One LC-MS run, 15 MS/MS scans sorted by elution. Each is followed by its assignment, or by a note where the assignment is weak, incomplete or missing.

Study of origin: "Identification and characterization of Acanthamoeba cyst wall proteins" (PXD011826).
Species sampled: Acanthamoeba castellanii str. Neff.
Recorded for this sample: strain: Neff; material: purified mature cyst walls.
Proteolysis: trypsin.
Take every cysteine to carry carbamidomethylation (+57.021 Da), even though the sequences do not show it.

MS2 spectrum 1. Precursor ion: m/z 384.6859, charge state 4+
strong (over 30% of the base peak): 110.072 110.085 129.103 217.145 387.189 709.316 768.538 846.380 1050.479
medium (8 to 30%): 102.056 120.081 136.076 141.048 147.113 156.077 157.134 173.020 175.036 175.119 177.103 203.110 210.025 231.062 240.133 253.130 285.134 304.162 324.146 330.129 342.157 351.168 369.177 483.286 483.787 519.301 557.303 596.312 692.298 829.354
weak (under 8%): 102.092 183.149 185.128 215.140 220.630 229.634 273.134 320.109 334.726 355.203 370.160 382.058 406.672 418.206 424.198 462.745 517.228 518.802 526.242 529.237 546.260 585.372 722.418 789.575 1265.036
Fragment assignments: 102.056 imm. E | 110.072 imm. H | 120.081 imm. F | 136.076 imm. Y | 175.119 y1 | 240.133 b2-H2O | 304.162 y2 | 342.157 internal GFH | 369.177 b3-H2O | 370.160 b3-NH3 | 387.189 b3 | 418.206 y3 | 517.228 y8-NH3++ | 529.237 y4-NH3 | 546.260 y4 | 692.298 y5-NH3 | 709.316 y5 | 829.354 y6-NH3 | 846.380 y6 | 1050.479 y8
Possible sequences:
* KEEVGFHYQNER: confident

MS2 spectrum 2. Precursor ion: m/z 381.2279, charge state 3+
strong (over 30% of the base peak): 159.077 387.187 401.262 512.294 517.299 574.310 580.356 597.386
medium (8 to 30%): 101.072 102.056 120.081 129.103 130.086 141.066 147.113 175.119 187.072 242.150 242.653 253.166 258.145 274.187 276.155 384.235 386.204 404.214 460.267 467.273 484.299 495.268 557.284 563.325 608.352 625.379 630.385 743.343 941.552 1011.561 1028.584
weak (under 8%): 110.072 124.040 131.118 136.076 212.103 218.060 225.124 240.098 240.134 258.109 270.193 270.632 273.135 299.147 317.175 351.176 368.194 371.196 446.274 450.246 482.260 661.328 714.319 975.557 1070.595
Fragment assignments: 101.072 imm. Q | 102.056 imm. E | 129.103 y1-H2O | 130.086 y1-NH3 | 147.113 y1 | 240.098 internal QE-H2O | 242.150 internal QI | 253.166 b2-NH3 | 258.109 internal QE | 258.145 y2-H2O | 270.193 b2 | 276.155 y2 | 371.196 internal LQE | 384.235 b3 | 386.204 y3-H2O | 387.187 y3-NH3 | 404.214 y3 | 484.299 a4 | 495.268 b4-NH3 | 512.294 b4 | 517.299 y4 | 597.386 a5 | 608.352 b5-NH3 | 625.379 b5 | 630.385 y5 | 1011.561 y8-NH3 | 1028.584 y8
Possible sequences:
* IRNQILQEK: confident

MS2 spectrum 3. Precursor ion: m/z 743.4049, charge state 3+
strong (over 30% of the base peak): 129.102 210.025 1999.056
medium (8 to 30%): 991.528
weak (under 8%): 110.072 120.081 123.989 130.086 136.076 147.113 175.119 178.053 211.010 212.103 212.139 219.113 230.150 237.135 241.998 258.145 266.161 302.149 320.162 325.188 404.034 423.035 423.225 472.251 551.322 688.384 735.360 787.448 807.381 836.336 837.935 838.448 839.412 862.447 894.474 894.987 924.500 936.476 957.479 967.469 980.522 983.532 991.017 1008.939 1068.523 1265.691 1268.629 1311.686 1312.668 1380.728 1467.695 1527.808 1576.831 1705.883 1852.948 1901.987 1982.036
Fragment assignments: 110.072 imm. H | 120.081 imm. F | 129.102 y1-H2O | 130.086 y1-NH3 | 147.113 y1 | 212.103 internal PN | 212.139 b2-H2O | 230.150 b2 | 237.135 internal VH | 258.145 y2-H2O | 266.161 internal HK | 325.188 internal PNL | 423.225 y3 | 551.322 y4 | 688.384 y5 | 787.448 y6 | 837.935 y13++ | 894.474 y14++ | 894.987 b15-NH3++ | 924.500 y7 | 991.017 y16-H2O++ | 991.528 y16-NH3++ | 1265.691 y10 | 1380.728 y11 | 1527.808 y12 | 1901.987 y15 | 1982.036 y16-NH3 | 1999.056 y16
Possible sequences:
* TKPNLFFDKNVHVHKFEK: confident

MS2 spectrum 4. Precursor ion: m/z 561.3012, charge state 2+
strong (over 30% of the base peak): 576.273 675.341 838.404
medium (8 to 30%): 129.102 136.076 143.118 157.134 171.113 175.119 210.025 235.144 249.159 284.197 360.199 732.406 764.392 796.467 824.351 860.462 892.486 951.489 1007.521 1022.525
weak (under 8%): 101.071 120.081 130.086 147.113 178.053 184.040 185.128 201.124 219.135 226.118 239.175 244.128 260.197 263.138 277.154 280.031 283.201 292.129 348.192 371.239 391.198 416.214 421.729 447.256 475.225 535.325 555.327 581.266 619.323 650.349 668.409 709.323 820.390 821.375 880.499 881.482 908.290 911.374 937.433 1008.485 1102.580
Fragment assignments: 136.076 imm. Y | 143.118 a2 | 157.134 internal AI-CO | 171.113 b2 | 175.119 y1 | 185.128 internal AI | 201.124 internal VT | 235.144 internal YV-CO | 249.159 internal IY-CO | 263.138 internal YV | 277.154 internal IY | 284.197 b3 | 348.192 internal AIY | 360.199 y3 | 447.256 b4 | 475.225 y4 | 576.273 y5 | 675.341 y6 | 820.390 y7-H2O | 821.375 y7-NH3 | 838.404 y7 | 951.489 y8 | 1022.525 y9
Possible sequences:
* VAIYVTDNAR: confident

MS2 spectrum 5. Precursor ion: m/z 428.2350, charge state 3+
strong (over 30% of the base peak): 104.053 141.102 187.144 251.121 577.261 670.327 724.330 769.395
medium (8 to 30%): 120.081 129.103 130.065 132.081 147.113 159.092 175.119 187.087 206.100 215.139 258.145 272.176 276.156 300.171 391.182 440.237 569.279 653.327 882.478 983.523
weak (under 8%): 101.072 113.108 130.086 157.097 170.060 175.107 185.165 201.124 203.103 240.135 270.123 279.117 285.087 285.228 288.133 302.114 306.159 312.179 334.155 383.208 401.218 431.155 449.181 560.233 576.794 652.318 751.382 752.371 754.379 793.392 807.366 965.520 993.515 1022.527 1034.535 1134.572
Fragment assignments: 101.072 imm. Q | 159.092 imm. W | 175.119 y1 | 272.176 a2 | 300.171 b2 | 312.179 y2 | 383.208 b3-H2O | 401.218 b3 | 440.237 y3 | 569.279 y4 | 576.794 y9-NH3++ | 652.318 y5-H2O | 670.327 y5 | 751.382 y6-H2O | 752.371 y6-NH3 | 769.395 y6 | 882.478 y7 | 965.520 y8-H2O | 983.523 y8
Possible sequences:
* LWTLVTEQHR: confident

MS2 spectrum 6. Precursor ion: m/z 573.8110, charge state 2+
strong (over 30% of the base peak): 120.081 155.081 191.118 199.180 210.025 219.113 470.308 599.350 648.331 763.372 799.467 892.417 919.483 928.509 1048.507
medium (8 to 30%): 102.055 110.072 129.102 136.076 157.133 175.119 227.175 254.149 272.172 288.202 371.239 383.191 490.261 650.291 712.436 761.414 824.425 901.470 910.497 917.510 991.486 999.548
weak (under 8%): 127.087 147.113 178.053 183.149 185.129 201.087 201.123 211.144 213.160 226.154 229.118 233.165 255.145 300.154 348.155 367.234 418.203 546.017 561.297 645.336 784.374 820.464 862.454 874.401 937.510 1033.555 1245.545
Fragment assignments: 102.055 imm. E | 120.081 imm. F | 175.119 y1 | 191.118 a2 | 201.087 internal AE | 201.123 internal SL | 219.113 b2 | 229.118 internal EV | 255.145 y2-NH3 | 272.172 y2 | 348.155 b3 | 371.239 y3 | 470.308 y4 | 599.350 y5 | 712.436 y6 | 799.467 y7 | 910.497 y8-H2O | 928.509 y8 | 999.548 y9
Possible sequences:
* FAESLEVVPR: confident
Apparently also in the isolation window: LIGTISASDLR (2+), giving 227.175 b2 | 288.202 y2 | 490.261 y4 | 561.297 y5 | 648.331 y6 | 761.414 y7 | 919.483 y9

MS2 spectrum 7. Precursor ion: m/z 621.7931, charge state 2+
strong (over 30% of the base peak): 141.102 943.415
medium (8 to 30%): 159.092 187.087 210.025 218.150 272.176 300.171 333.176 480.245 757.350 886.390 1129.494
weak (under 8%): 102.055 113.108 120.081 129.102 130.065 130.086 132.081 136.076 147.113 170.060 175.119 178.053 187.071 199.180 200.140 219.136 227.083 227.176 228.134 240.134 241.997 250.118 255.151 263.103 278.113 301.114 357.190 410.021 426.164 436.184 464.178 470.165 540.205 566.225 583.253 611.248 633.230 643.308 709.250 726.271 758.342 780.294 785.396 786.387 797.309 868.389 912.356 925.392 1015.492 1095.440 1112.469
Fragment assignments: 102.055 imm. E | 120.081 imm. F | 129.102 y1-H2O | 130.086 y1-NH3 | 136.076 imm. Y | 147.113 y1 | 159.092 imm. W | 187.071 internal GE | 200.140 y2-H2O | 218.150 y2 | 250.118 internal NY-CO | 263.103 internal FD | 272.176 a2 | 278.113 internal NY | 300.171 b2 | 301.114 internal GEN | 333.176 y3 | 357.190 b3 | 426.164 internal YFD | 464.178 internal GENY | 480.245 y4 | 540.205 internal NYFD | 583.253 b5-NH3 | 643.308 y5 | 757.350 y6 | 868.389 y7-H2O | 886.390 y7 | 943.415 y8 | 1112.469 y9-NH3 | 1129.494 y9
Possible sequences:
* LWGENYFDAK: confident

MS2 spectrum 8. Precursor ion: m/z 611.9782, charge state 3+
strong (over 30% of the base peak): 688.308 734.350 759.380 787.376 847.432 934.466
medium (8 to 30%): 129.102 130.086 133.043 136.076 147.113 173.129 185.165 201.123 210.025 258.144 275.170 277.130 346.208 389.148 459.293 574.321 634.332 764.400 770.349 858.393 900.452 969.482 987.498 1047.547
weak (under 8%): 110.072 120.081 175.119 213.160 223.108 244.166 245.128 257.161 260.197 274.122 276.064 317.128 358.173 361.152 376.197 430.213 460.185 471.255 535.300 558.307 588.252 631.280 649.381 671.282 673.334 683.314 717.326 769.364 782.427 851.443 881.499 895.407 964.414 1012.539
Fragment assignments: 129.102 y1-H2O | 130.086 y1-NH3 | 133.043 imm. C(cam) | 147.113 y1 | 173.129 internal LS-CO | 185.165 internal VL-CO | 201.123 internal LS | 213.160 internal VL | 257.161 y2-H2O | 258.144 y2-NH3 | 274.122 internal LC | 275.170 y2 | 276.064 internal CD | 317.128 internal CGV | 346.208 y3 | 358.173 b3 | 361.152 internal SLC | 389.148 internal LCD | 430.213 internal LCGV | 459.293 y4 | 460.185 internal CDLA | 471.255 b4 | 574.321 y5 | 631.280 b5 | 671.282 b6-NH3 | 673.334 y12-H2O++ | 688.308 b6 | 717.326 y6-NH3 | 734.350 y6 | 759.380 a7 | 769.364 b7-H2O | 770.349 b7-NH3 | 787.376 b7 | 847.432 y7 | 851.443 y15-H2O++ | 900.452 b8 | 934.466 y8 | 969.482 b9-H2O | 987.498 b9 | 1047.547 y9
Possible sequences:
* NDKLCGVLSLCDLAQK: confident

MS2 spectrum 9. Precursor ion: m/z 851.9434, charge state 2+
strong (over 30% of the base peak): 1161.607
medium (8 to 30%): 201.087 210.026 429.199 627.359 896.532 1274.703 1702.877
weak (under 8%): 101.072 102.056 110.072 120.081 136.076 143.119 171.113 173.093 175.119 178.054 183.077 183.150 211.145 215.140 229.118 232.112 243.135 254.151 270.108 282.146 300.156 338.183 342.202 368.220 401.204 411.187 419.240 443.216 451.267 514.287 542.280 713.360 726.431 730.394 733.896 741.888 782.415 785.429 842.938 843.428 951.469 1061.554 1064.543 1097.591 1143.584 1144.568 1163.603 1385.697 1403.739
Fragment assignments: 102.056 a1 | 110.072 imm. H | 120.081 imm. F | 136.076 imm. Y | 143.119 internal AV-CO | 171.113 internal AV | 173.093 a2 | 175.119 y1 | 183.077 b2-H2O | 183.150 internal LP-CO | 201.087 b2 | 211.145 internal LP | 215.140 internal LT | 229.118 internal VE | 243.135 internal EL | 282.146 b3-H2O | 300.156 b3 | 338.183 y2 | 342.202 internal VEL | 401.204 a4 | 411.187 b4-H2O | 429.199 b4 | 451.267 y3 | 514.287 a5 | 542.280 b5 | 713.360 y5 | 842.938 p-H2O++ | 843.428 p-NH3++ | 951.469 y7 | 1161.607 y9 | 1274.703 y10 | 1403.739 y11 | 1702.877 p
Possible sequences:
* EAVELPLTHFDLYR: confident

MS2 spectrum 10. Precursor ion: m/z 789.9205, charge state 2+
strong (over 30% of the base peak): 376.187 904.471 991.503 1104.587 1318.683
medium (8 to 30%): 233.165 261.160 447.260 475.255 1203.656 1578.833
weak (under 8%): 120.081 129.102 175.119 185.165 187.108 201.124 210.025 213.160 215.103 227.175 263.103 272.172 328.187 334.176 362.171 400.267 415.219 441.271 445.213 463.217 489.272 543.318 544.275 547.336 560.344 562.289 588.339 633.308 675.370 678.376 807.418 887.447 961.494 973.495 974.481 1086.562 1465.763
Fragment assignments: 120.081 imm. F | 175.119 y1 | 185.165 internal VI-CO | 187.108 internal DV-CO | 201.124 internal IS | 213.160 internal VI | 215.103 internal DV | 233.165 a2 | 261.160 b2 | 263.103 internal FD | 272.172 y2 | 328.187 internal DVI | 362.171 internal FDV | 376.187 b3 | 400.267 y3 | 415.219 internal DVIS | 447.260 a4 | 475.255 b4 | 547.336 y4 | 560.344 a5 | 588.339 b5 | 633.308 internal PEMFK | 675.370 b6 | 678.376 y5 | 807.418 y6 | 887.447 y7-NH3 | 904.471 y7 | 973.495 y8-H2O | 974.481 y8-NH3 | 991.503 y8 | 1104.587 y9 | 1203.656 y10 | 1318.683 y11 | 1465.763 y12 | 1578.833 p
Possible sequences:
* LFDVISPEMFKPR: confident

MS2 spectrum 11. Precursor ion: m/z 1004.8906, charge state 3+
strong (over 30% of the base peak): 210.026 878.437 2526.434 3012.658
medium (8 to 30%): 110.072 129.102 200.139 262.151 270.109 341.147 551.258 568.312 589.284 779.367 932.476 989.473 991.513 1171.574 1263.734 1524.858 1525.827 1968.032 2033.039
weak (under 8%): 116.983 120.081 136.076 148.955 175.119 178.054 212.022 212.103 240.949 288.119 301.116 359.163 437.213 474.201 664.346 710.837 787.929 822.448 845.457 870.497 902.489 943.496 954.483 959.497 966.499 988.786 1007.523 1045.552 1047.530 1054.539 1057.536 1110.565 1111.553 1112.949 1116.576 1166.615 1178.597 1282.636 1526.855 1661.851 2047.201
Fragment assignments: 110.072 imm. H | 136.076 imm. Y | 175.119 y1 | 270.109 b3-H2O | 288.119 b3 | 341.147 b4-H2O | 359.163 b4 | 568.312 b12-H2O++ | 589.284 y4 | 822.448 b9-NH3 | 989.473 y8 | 1054.539 b11 | 1263.734 y23++ | 1524.858 y13 | 2526.434 y23 | 3012.658 p
Possible sequences:
* [+42.0106]-GSTAKPAAINTVVVHPLVLLSVVDHYNR: probable

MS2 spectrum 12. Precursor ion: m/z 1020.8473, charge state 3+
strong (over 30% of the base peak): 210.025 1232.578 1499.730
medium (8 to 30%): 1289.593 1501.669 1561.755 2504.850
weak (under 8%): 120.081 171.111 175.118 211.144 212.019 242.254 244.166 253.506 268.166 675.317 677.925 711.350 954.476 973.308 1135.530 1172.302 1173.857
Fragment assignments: 120.081 imm. F | 171.111 internal LG | 175.118 y1 | 675.317 b11++ | 954.476 b17-H2O++ | 1135.530 y9 | 1232.578 y10 | 1289.593 y11 | 1499.730 y13 | 1561.755 b13
Possible sequences:
* TFLMWQVDRGDVLPLGPPQLMMVCTR: possible

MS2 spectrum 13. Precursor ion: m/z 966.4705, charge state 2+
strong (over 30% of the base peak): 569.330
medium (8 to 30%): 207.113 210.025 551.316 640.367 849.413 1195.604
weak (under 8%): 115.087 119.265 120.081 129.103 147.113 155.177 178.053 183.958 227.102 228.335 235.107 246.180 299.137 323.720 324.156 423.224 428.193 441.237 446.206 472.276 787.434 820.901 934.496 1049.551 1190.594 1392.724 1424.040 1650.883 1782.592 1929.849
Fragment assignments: 120.081 imm. F | 129.103 y1-H2O | 147.113 y1 | 207.113 a2 | 227.102 internal PE | 235.107 b2 | 246.180 y2 | 299.137 internal PGGS | 324.156 internal PPE | 423.224 internal PPEV | 428.193 b5-H2O | 446.206 b5 | 472.276 y4 | 551.316 y5-H2O | 569.330 y5 | 640.367 y6 | 787.434 y7 | 820.901 y15++ | 849.413 y16++ | 934.496 y8 | 1195.604 y10
Possible sequences:
* SFGPGGSFFNFFAPPEVK: confident

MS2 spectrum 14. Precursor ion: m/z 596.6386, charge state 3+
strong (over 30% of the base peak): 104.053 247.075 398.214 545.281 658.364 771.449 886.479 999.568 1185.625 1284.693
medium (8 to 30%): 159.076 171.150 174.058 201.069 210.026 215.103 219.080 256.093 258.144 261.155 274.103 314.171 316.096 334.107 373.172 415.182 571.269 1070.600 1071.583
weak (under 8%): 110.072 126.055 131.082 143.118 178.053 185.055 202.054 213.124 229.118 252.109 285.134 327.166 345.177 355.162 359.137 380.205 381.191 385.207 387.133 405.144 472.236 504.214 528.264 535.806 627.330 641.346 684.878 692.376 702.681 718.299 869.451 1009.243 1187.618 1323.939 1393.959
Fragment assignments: 104.053 imm. M | 110.072 imm. H | 131.082 y2++ | 159.076 internal SA | 215.103 internal VD | 219.080 a2 | 229.118 internal LD | 247.075 b2 | 252.109 internal HN | 256.093 internal DSA-H2O | 258.144 internal SAV | 261.155 y2 | 274.103 internal DSA | 285.134 internal FH | 314.171 internal VVD | 316.096 b3-H2O | 334.107 b3 | 373.172 internal DSAV | 380.205 y3-H2O | 381.191 y3-NH3 | 385.207 internal AVVD | 387.133 b4-H2O | 398.214 y3 | 405.144 b4 | 415.182 internal DALD | 504.214 b5 | 528.264 y4-NH3 | 535.806 y9++ | 545.281 y4 | 641.346 y5-NH3 | 658.364 y5 | 692.376 y12++ | 718.299 b7 | 771.449 y6 | 869.451 y7-NH3 | 886.479 y7 | 999.568 y8 | 1070.600 y9 | 1185.625 y10 | 1284.693 y11
Possible sequences:
* MDSAVVDALDILFHNK: confident

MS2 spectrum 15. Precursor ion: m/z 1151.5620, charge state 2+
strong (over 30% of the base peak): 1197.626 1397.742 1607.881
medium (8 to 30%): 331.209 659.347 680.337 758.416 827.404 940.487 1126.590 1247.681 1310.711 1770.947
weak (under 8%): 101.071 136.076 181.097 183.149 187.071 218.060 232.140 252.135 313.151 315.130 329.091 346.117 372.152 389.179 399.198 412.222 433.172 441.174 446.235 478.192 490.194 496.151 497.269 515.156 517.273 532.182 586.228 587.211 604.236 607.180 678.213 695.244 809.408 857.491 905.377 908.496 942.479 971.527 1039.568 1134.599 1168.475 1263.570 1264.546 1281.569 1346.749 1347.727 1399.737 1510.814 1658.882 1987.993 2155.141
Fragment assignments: 101.071 imm. Q | 136.076 imm. Y | 187.071 b2 | 218.060 internal GC | 232.140 y2 | 315.130 b3 | 331.209 y3 | 346.117 internal QGC | 372.152 b4 | 446.235 y4 | 515.156 b5-NH3 | 517.273 y5 | 532.182 b5 | 678.213 b6-NH3 | 680.337 y6 | 695.244 b6 | 827.404 y7 | 905.377 b8 | 940.487 y8 | 1126.590 y10 | 1197.626 y11 | 1263.570 b12 | 1310.711 y12 | 1397.742 y13 | 1510.814 y14 | 1607.881 y15 | 1770.947 y16 | 1987.993 y18
Possible sequences:
* DAQGCYPISIASVIFYADVGR: confident